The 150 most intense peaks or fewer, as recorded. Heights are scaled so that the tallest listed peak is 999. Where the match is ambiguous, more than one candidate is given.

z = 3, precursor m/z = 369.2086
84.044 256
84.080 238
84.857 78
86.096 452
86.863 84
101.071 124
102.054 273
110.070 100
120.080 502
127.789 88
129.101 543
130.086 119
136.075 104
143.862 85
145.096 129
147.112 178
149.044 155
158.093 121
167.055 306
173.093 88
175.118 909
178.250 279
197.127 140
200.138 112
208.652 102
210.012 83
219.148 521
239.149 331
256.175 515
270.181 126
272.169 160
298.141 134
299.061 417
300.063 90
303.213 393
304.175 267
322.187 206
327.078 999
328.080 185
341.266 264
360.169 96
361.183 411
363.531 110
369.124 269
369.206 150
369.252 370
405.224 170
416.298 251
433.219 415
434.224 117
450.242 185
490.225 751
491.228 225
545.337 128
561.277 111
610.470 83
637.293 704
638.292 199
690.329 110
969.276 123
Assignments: 175.118 y1; 120.080 imm(F); 86.096 imm(L/I); 433.219 b3; 303.213 y2; 102.054 imm(E); 304.175 b2; 84.044 imm(E-H2O); 416.298 y3; 84.080 imm(K-NH3); 405.224 a3; 369.206 precursor(3+); 545.337 y4; 101.071 imm(Q); 158.093 y1-NH3; 434.224 b3 isotope; 200.138 y3-NH3(2+); 561.277 b4; 363.531 precursor-NH3(3+); 208.652 y3(2+)
Top candidate: RFEQELKR (0.99)
Modified residues: none | Molecular formula: C48H80N16O14 | Monoisotopic mass: 1104.6040 Da | Share of listed intensity explained: 34% | Backbone bonds with an ion: 6 of 7

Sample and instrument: Conditions of this sample: organism: Saccharomyces cerevisiae. Enzyme: trypsin. Frag. method: HCD.